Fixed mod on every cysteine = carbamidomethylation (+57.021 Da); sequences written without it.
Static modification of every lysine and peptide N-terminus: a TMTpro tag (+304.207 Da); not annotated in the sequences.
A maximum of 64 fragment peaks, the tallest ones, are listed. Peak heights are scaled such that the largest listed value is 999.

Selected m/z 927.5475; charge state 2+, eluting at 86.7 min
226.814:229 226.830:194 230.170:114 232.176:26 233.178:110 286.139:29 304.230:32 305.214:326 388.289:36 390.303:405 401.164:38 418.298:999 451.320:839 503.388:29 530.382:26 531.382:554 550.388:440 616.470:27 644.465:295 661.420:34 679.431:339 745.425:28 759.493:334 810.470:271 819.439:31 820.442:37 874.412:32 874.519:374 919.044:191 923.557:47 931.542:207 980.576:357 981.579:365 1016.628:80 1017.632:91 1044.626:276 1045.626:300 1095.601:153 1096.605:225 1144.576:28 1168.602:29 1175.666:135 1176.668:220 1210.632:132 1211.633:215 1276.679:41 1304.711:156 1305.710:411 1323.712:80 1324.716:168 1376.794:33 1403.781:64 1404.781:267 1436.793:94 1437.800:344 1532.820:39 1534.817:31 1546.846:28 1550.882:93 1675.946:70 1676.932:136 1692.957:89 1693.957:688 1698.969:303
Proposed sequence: ILLDDGLMEVK
Confidence in the match: 99%
Lower-ranked matches: none in contention
Mods: only the fixed ones | Elemental formula: C71[13C]14H146N14[15N]4O24S | Theoretical neutral mass: 1853.0829 Da | Precursor error: -1.3 ppm | Explained intensity: 67% | Backbone bonds with an ion: 10 of 10 | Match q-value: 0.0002 | Source protein: Pyruvate kinase (pykA, Q6MLB5) | Protein positions: 124-134 | Protein's organism: Bdellovibrio bacteriovorus | Residues the ladder does not order: none
Peaks accounted for:
226.814 229 unknown
226.830 194 unknown
230.170 114 unknown
232.176 26 unknown
233.178 110 unknown
286.139 29 DGL internal
304.230 32 unknown
305.214 326 whole tag
388.289 36 unknown
390.303 405 a1
401.164 38 LDDG internal
418.298 999 b1
451.320 839 y1
503.388 29 a2
530.382 26 unknown
531.382 554 b2
550.388 440 y2
616.470 27 a3
644.465 295 b3
661.420 34 y3-18
679.431 339 y3
745.425 28 unknown
759.493 334 b4
810.470 271 y4
819.439 31 unknown
820.442 37 unknown
874.412 32 unknown
874.519 374 b5
919.044 191 unknown
923.557 47 y5
931.542 207 b6
980.576 357 y6
981.579 365 y6 13C
1016.628 80 a7
1017.632 91 a7 13C
1044.626 276 b7
1045.626 300 b7 13C
1095.601 153 y7
1096.605 225 unknown
1144.576 28 unknown
1168.602 29 unknown
1175.666 135 b8
1176.668 220 unknown
1210.632 132 y8
1211.633 215 unknown
1276.679 41 unknown
1304.711 156 b9
1305.710 411 y9-18
1323.712 80 y9
1324.716 168 unknown
1376.794 33 unknown
1403.781 64 b10
1404.781 267 unknown
1436.793 94 y10
1437.800 344 unknown
1532.820 39 unknown
1534.817 31 unknown
1546.846 28 unknown
1550.882 93 unknown
1675.946 70 unknown
1676.932 136 unknown
1692.957 89 unknown
1693.957 688 unknown
1698.969 303 unknown

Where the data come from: Sample from Bdellovibrio bacteriovorus HD100. The sample: strain: HD100 and K-12 MG1655; material: cell pellet; genotype: wild type; medium: Ca/HEPES buffer. The peptides result from digestion with trypsin. The mass spectrometer used for acquisition was Orbitrap Fusion Lumos.